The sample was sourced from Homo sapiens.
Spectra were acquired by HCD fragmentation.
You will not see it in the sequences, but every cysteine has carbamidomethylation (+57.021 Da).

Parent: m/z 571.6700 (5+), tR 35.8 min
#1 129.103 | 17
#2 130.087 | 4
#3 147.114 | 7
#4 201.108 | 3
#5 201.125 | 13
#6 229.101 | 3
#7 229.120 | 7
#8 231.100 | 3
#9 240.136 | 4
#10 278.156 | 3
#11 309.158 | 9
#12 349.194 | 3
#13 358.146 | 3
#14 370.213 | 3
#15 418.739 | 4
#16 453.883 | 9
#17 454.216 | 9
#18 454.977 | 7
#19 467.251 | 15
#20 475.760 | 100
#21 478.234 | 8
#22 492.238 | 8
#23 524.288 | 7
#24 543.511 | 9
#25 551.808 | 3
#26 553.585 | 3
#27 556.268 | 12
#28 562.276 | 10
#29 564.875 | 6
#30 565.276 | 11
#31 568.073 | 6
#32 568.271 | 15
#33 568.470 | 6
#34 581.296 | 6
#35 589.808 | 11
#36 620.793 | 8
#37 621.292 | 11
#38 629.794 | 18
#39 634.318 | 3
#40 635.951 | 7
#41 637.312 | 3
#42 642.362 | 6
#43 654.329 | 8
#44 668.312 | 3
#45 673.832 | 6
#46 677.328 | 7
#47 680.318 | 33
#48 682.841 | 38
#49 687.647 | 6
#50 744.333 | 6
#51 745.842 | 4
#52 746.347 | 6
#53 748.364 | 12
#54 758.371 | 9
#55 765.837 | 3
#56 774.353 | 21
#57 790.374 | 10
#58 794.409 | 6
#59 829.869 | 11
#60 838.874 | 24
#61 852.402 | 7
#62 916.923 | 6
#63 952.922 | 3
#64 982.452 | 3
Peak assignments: 129.103 y1-H2O, 130.087 y1-NH3, 147.114 y1, 201.108 internal PM-CO, 201.125 internal VE-CO, 229.101 internal PM, 229.120 internal VE, 231.100 internal TE, 278.156 y2, 309.158 internal PPN, 349.194 y3, 358.146 internal PME, 370.213 b6++, 418.739 b7++, 453.883 y11+++, 454.216 y11+++ isotope, 467.251 b8-NH3++, 475.760 b8++, 478.234 y4, 492.238 y8-NH3++, 524.288 b9++, 556.268 y9-H2O++, 565.276 y9++, 568.073 p-H2O^5, 568.271 p-NH3^5, 568.470 p-NH3^5 isotope, 581.296 b10-NH3++, 589.808 b10++, 620.793 y10-H2O++, 621.292 y10-H2O++ isotope, 629.794 y10++, 642.362 b5, 654.329 b11++, 673.832 b12-H2O++, 680.318 y11++, 682.841 b12++, 745.842 y12++, 746.347 y12++ isotope, 748.364 b13++, 765.837 y13-NH3++, 774.353 y13++, 790.374 b14-NH3++, 829.869 y14-H2O++, 838.874 y14++, 952.922 y16++
Likeliest peptide: RVEEKPPNPMEGMTEEQKEHEAMK [90%]
Modifications: none
Molecular formula: C118H192N34O42S3
Calculated mass: 2853.3095 Da
Share of listed intensity explained: 83%
Backbone bonds with an ion: 15 of 23
Protein's organism: Homo sapiens
Order not shown by the fragments: R1-K5, E16-H20